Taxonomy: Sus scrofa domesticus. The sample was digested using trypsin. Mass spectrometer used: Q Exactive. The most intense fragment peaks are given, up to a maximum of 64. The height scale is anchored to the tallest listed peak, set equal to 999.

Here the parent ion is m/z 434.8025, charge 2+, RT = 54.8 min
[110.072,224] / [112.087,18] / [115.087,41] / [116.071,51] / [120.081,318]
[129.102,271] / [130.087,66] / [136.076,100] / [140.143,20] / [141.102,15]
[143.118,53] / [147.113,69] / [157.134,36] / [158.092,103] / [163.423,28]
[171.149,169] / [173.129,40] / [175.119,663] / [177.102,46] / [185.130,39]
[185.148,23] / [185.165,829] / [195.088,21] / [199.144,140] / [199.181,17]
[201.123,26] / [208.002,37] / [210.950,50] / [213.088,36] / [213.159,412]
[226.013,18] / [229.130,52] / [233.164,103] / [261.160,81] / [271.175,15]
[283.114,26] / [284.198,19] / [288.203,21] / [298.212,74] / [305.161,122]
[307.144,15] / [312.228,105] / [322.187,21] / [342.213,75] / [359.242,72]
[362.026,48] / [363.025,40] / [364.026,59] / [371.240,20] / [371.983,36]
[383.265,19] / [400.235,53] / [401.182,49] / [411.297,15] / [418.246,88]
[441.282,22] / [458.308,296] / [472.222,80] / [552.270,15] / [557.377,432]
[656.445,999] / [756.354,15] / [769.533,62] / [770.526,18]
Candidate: VIVVVLAR
ID confidence: 50%
Other candidates: VLVVVLAR (prob. 50%)
These differ only by I and L, which have the same mass.
Assigned peaks (first sequence): 112.09 Imm-R-NH3 | 157.13 int. LA-CO | 158.09 y1-NH3 | 171.15 int. VV-CO | 175.12 y1 | 185.13 int. LA | 185.17 a2 | 199.14 int. VV | 213.16 b2 | 229.13 y2-NH3 | 284.20 int. VLA | 298.21 int. VVV | 312.23 b3 | 342.21 y3-NH3 | 359.24 y3 | 383.27 int. VVLA | 411.30 b4 | 441.28 y4-NH3 | 458.31 y4 | 557.38 y5 | 656.45 y6 | 769.53 y7